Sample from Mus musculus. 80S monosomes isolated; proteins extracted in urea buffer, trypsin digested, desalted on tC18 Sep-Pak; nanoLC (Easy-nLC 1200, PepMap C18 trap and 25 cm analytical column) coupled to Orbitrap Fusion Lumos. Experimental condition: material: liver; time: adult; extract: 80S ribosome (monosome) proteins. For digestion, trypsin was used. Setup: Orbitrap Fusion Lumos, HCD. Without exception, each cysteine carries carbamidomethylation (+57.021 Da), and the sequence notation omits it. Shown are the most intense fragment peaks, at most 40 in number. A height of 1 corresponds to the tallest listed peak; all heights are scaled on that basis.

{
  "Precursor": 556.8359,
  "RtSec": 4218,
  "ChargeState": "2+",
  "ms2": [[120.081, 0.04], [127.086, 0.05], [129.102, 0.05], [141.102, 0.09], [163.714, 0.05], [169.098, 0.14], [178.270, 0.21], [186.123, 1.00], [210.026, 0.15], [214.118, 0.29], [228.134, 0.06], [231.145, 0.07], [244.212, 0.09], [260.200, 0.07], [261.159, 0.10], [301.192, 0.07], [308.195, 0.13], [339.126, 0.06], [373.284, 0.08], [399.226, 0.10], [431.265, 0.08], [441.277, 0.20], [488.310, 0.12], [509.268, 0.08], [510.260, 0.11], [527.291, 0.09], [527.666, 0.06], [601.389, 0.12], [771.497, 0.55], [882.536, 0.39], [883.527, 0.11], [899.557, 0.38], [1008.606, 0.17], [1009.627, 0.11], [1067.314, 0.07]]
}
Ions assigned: 129.102 = y1-H2O, 186.123 = a2, 214.118 = b2, 228.134 = int(VQ), 260.200 = y2, 373.284 = y3, 399.226 = int(GIID), 441.277 = y8-H2O^2, 488.310 = y4, 601.389 = y5, 771.497 = y7, 882.536 = y8-NH3, 899.557 = y8
Match: NVQGIIDILK [99%]
Modifications: none; Monoisotopic mass: 1111.6601 Da; Error: -2.6 ppm; Backbone bonds with an ion: 6 of 9; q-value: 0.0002; Source protein: Leucine-rich PPR motif-containing protein, mitochondrial (Lrpprc, Q6PB66); Protein's organism: Mus musculus; Neutral mass: 1111.657 Da